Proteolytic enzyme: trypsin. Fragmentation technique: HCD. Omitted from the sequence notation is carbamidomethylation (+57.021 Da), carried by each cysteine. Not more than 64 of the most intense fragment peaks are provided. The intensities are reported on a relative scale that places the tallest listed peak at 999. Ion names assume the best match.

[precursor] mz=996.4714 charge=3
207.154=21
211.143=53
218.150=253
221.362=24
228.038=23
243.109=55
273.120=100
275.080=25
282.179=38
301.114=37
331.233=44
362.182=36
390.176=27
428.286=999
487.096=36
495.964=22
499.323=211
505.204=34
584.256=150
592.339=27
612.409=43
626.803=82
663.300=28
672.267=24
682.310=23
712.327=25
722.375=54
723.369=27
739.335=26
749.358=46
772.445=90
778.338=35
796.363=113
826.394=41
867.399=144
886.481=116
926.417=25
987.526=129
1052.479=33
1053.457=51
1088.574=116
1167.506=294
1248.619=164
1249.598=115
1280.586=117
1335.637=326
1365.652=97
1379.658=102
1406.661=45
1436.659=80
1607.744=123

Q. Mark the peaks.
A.
- 211.143: int. PL
- 218.150: y2
- 273.120: int. SNA
- 275.080: int. NC
- 282.179: int. LAP
- 301.114: int. GQD
- 331.233: y3
- 428.286: y4
- 499.323: y5
- 612.409: y6
- 682.310: b12-NH3++
- 739.335: b6
- 772.445: y7
- 886.481: y8
- 987.526: y9
- 1053.457: b9
- 1088.574: y10
- 1248.619: y11
- 1335.637: y12
- 1406.661: y13
- 1607.744: y15

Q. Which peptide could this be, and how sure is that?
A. ANFDKYEGQDIVSNASCTTNCLAPLAK
Estimated probability: 0.98

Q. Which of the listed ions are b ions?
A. b6 and b9.

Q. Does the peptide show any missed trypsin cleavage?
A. The peptide has 1, after K5.

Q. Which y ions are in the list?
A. y2, y3, y4, y5, y6, y7, y8, y9, y10, y11, y12, y13 and y15.

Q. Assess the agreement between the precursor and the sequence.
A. That is an error of +4.1 ppm, since the calculated m/z is 996.4673.